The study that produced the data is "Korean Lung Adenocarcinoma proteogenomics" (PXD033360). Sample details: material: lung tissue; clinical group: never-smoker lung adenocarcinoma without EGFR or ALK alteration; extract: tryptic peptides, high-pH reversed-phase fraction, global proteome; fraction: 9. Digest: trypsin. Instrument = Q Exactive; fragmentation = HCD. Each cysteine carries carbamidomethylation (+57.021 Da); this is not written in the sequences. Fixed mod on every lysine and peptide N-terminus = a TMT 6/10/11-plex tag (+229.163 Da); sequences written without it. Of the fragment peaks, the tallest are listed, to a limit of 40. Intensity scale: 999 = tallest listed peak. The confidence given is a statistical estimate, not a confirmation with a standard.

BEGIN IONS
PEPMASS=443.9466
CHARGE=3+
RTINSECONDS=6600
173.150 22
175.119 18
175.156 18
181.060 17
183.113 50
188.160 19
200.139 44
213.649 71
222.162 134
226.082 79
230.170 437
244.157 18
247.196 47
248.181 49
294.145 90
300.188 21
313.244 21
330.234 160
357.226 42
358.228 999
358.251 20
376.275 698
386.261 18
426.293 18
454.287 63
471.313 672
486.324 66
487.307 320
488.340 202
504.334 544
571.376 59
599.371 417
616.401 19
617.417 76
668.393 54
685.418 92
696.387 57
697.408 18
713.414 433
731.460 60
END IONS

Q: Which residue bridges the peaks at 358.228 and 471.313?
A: A difference of 113.085 is observed; it matches leucine or isoleucine (L/I), residue mass 113.084.

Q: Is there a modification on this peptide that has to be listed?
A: No.

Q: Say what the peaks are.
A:
376.275: y1
504.334: y2
617.417: y3
731.460: y4
358.228: b1
471.313: b2
599.371: b3
713.414: b4
486.324: y2-H2O
487.307: y2-NH3
244.157: y2-NH3^2+
454.287: b2-NH3
696.387: b4-NH3
330.234: a1
571.376: a3
685.418: a4
230.170: intact tag

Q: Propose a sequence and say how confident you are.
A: QIQNLQK, very high

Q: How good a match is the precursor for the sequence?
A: The error is -0.2 ppm, given a calculated m/z of 443.9467.

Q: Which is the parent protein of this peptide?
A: cAMP-dependent protein kinase type I-alpha regulatory subunit (PRKAR1A, P10644), residues 64 to 70.

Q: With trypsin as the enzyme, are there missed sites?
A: None were missed.

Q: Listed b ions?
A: b1, b2, b3 and b4.